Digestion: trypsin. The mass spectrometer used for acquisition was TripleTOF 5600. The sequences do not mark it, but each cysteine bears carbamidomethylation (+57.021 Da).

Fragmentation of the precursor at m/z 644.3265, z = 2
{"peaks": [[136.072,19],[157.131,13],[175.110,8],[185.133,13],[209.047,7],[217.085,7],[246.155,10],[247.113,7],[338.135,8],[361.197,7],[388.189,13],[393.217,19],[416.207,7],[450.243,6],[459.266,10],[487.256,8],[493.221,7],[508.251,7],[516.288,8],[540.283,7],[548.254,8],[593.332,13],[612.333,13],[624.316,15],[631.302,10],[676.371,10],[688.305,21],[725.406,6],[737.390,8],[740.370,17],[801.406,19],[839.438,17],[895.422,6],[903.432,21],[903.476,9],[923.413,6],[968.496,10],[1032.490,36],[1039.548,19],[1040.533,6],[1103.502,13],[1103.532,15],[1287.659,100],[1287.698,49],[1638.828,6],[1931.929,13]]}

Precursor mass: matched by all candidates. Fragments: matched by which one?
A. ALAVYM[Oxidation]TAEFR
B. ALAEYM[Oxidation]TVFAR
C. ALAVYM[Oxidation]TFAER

Candidate B, ALAEYM[Oxidation]TVFAR. Per candidate, the matched b and y ions number 2 for A, 8 for B and 2 for C.

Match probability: 99%
Assigned peaks: 246.155 = y2 | 393.217 = y3 | 593.332 = y5 | 740.370 = y6 | 903.432 = y7 | 1032.490 = y8 | 1103.532 = y9 | 895.422 = b8 | 676.371 = y6-CH4SO | 839.438 = y7-CH4SO | 631.302 = b6-CH4SO | 157.131 = a2